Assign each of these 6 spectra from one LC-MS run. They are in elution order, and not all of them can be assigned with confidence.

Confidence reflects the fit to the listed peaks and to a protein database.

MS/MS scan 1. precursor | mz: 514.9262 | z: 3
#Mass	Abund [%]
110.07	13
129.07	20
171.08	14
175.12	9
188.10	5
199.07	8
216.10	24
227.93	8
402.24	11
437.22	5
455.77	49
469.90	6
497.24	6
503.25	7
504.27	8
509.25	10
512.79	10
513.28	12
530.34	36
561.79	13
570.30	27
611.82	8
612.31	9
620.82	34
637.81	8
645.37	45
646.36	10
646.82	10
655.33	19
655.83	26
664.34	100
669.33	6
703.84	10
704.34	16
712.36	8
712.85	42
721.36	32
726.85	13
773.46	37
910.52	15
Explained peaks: 175.12 y_1 +R, 402.24 y_3 +NL, 530.34 y_4 +K, 645.37 y_5 +D, 773.46 y_6 +K, 910.52 y_7 +H, 455.77 y_7(2+), 513.28 y_8(2+) +N[Deamidated], 570.30 y_9(2+) +N, 620.82 y_10(2+) +T, 664.34 y_11(2+) +S, 721.36 y_12(2+) +N, 216.10 b_2 +TN, 504.27 y_8-H2O(2+), 561.79 y_9-NH3(2+), 611.82 y_10-H2O(2+), 612.31 y_10-NH3(2+), 655.33 y_11-H2O(2+), 655.83 y_11-NH3(2+), 712.36 y_12-H2O(2+), 712.85 y_12-NH3(2+), 199.07 b_2-NH3, 188.10 a_2, 509.25 precursor-NH3(3+), 110.07 imm(H)
Top candidate: TNSTNN[Deamidated]HKDKNLR
Conf.: weak
Could also be: TNSTN[Deamidated]NHKDKNLR (weak)
Same sequence; the site is what is uncertain.

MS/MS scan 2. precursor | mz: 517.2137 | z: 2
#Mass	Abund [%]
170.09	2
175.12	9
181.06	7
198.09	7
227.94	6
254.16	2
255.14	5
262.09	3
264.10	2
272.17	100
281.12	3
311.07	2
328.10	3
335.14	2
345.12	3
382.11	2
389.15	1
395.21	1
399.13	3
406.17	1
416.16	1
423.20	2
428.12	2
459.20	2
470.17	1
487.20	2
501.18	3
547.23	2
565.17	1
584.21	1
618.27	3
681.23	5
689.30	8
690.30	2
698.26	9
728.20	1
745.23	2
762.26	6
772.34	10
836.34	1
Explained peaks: 175.12 y_1 +R, 272.17 y_2 +P, 547.23 y_4 +C[Carbamidomethyl]D, 618.27 y_5 +A, 689.30 y_6 +A, 836.34 y_7 +M[Oxidation], 198.09 b_2 +NT[Dehydrated], 345.12 b_3 +M[Oxidation], 416.16 b_4 +A, 487.20 b_5 +A, 762.26 b_7 +C[Carbamidomethyl]D, 254.16 y_2-H2O, 255.14 y_2-NH3, 772.34 y_7-CH4SO, 181.06 b_2-NH3, 281.12 b_3-CH4SO, 328.10 b_3-NH3, 399.13 b_4-NH3, 423.20 b_5-CH4SO, 470.17 b_5-NH3, 698.26 b_7-CH4SO, 745.23 b_7-NH3, 170.09 a_2, 459.20 a_5
Top candidate: NT[Dehydrated]M[Oxidation]AAC[Carbamidomethyl]DPR
Conf.: strong
Calculated monoisotopic mass: 1032.4117 Da; Taxon: Heterocephalus glaber; Residues the ladder does not order: N1-T2, C6-D7

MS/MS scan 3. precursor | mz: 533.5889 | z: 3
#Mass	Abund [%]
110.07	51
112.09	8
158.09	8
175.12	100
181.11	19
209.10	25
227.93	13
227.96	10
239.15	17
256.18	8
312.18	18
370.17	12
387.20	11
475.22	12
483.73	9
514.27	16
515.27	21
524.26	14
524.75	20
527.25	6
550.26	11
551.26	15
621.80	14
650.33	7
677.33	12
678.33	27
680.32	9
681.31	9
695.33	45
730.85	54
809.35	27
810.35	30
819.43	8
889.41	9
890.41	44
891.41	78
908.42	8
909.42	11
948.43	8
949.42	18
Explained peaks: 175.12 y_1 +R, 312.18 y_2 +H, 621.80 y_11(2+), 695.33 y_12(2+) +F, 730.85 y_13(2+) +A, 209.10 b_2 +HA, 158.09 y_1-NH3, 181.11 a_2, 527.25 precursor-H2O(3+), 110.07 imm(H), 112.09 imm(R-NH3)
Top candidate: HAFSGGRDTVEEHR as its M+1 isotope
Conf.: strong
Calculated monoisotopic mass: 1596.7393 Da; Residues the ladder does not order: S4-E12

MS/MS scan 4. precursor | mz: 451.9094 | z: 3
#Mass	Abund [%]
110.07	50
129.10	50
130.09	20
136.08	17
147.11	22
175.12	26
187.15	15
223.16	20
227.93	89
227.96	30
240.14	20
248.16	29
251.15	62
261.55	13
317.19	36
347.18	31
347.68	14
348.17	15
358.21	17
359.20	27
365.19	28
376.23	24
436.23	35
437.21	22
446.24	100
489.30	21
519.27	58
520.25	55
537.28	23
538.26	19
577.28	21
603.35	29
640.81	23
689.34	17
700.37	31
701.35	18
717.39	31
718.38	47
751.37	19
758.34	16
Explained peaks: 147.11 y_1 +K, 248.16 y_2 +T, 489.30 y_4 +LQ, 603.35 y_5 +N, 718.38 y_6 +N[Deamidated], 251.15 b_2 +HL, 365.19 b_3 +N, 436.23 b_4 +A, 537.28 b_5 +T, 751.37 b_7 +VN[Deamidated], 129.10 y_1-H2O, 130.09 y_1-NH3, 358.21 y_3-H2O, 359.20 y_3-NH3, 700.37 y_6-H2O, 701.35 y_6-NH3, 347.18 b_3-H2O, 348.17 b_3-NH3, 519.27 b_5-H2O, 520.25 b_5-NH3, 223.16 a_2, 446.24 precursor-NH3(3+), 110.07 imm(H)
Top candidate: HLNATVN[Deamidated]NLQTK
Conf.: very strong
Calculated monoisotopic mass: 1352.7048 Da; Taxon: Mus musculus; Residues the ladder does not order: H1-L2, L9-Q10

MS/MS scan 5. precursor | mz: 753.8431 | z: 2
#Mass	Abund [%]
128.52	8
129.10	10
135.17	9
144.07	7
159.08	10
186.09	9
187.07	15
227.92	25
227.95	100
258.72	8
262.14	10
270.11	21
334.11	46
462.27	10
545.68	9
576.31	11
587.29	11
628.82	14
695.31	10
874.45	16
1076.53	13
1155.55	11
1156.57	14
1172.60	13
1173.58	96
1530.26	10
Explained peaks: 262.14 y_2 +N[Deamidated]K, 576.31 y_5 +NSI, 1076.53 y_10, 1173.58 y_11 +P, 587.29 y_11(2+), 187.07 b_2 +DA, 334.11 b_3 +M[Oxidation], 129.10 y_1-H2O, 1155.55 y_11-H2O, 1156.57 y_11-NH3, 270.11 b_3-CH4SO, 159.08 a_2
Top candidate: DAM[Oxidation]PSDANLNSIN[Deamidated]K
Conf.: strong
Calculated monoisotopic mass: 1505.6668 Da; Taxon: Mus musculus; Residues the ladder does not order: D1-A2, S5-L9, N10-I12, N13-K14

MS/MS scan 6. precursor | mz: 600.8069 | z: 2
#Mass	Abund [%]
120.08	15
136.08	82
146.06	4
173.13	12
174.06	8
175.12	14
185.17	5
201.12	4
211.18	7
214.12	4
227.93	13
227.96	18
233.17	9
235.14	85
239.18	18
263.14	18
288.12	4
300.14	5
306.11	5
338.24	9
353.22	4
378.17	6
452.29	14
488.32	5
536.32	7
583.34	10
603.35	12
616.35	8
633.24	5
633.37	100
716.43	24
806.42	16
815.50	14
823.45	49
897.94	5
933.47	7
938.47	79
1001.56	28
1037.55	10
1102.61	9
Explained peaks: 175.12 y_1 +R, 536.32 y_4 +TFL, 633.37 y_5 +P, 823.45 y_6 +W[Trp->Kynurenin], 938.47 y_7 +D, 1037.55 y_8 +V, 263.14 b_2 +YV, 378.17 b_3 +D, 616.35 y_5-NH3, 806.42 y_6-NH3, 235.14 a_2, 306.11 internal DW[Trp->Kynurenin], 120.08 imm(F), 136.08 imm(Y)
Top candidate: YVDW[Trp->Kynurenin]PTFLR
Conf.: strong
Calculated monoisotopic mass: 1199.5975 Da; Taxon: Mus musculus; Residues the ladder does not order: T6-L8

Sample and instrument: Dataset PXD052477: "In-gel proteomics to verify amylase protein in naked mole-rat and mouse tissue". Species listed for the study: Mus musculus and Heterocephalus glaber. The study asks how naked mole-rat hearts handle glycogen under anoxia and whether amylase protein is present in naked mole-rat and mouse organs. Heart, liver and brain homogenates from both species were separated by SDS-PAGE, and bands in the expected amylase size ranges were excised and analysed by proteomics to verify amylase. Tissue homogenized in RIPA, SDS-PAGE, gel bands (22-65 kDa) excised, reduced, alkylated, trypsin digested, StageTip cleanup; nanoLC C18 on Orbitrap Exploris 480 with FAIMS (-40/-60 V), DDA top 12. Conditions of this sample: extract: in-gel tryptic digest. Digest: trypsin. Instrument and fragmentation method: Orbitrap Exploris 480, HCD.